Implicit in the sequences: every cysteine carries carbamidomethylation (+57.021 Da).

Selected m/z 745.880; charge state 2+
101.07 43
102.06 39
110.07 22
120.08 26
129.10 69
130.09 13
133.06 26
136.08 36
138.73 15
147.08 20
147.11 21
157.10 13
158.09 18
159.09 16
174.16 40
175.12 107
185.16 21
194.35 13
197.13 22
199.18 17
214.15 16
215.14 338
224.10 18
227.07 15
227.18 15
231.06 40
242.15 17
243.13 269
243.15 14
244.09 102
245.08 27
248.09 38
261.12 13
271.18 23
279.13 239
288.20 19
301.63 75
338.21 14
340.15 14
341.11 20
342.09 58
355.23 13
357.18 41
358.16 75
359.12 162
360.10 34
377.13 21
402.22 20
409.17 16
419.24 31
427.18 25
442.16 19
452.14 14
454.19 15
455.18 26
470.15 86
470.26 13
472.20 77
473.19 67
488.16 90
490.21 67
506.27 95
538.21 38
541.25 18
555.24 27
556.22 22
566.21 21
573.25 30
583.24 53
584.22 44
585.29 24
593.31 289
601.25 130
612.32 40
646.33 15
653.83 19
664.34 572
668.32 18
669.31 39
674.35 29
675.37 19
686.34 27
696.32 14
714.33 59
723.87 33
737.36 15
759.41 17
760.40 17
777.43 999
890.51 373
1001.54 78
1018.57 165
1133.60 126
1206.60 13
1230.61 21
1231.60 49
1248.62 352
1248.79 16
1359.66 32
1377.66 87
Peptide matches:
* IEDDQILASSMLR | very strong
PTMs: none
Bonds covered: 12 of 12
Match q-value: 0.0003
Observed mass: 1489.745 Da
Order taken from the database: none
Labelled peaks: immonium Q (101.07) | immonium E (102.06) | y1-NH3 (158.09) | y1 (175.12) | int. IL-CO (199.18) | int. QI-CO (214.15) | a2 (215.14) | int. ED-H2O (227.07) | int. IL (227.18) | int. DD (231.06) | int. QI (242.15) | b2 (243.13) | int. DQ (244.09) | int. ED (245.08) | y2-NH3 (271.18) | y2 (288.20) | b3-H2O (340.15) | int. EDD-H2O (342.09) | int. QIL (355.23) | int. DQI (357.18) | b3 (358.16) | int. DDQ (359.12) | int. EDD (360.10) | y3-NH3 (402.22) | y3 (419.24) | b4-H2O (455.18) | int. DQIL (470.26) | int. DDQI (472.20) | b4 (473.19) | int. EDDQ (488.16) | y4 (506.27) | a5 (573.25) | b5-H2O (583.24) | b5-NH3 (584.22) | y5 (593.31) | b5 (601.25) | y6-H2O (646.33) | y6 (664.34) | a6 (686.34) | b6-H2O (696.32) | b6 (714.33) | precursor-NH3++ (737.36) | y7-H2O (759.41) | y7-NH3 (760.40) | y7 (777.43) | y8 (890.51) | y9-NH3 (1001.54) | y9 (1018.57) | y10 (1133.60) | y11-H2O (1230.61) | y11-NH3 (1231.60) | y11 (1248.62) | y12-H2O (1359.66) | y12 (1377.66)

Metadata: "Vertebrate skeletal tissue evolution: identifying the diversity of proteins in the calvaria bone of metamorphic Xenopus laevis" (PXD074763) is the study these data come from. Material from Xenopus laevis was analysed. Experimental condition: material: calvaria bone (frontoparietal); time: stage NF60 (metamorphic tadpole). Cleaved with trypsin. For these measurements the instrument was Q Exactive HF-X and fragmentation was done by HCD.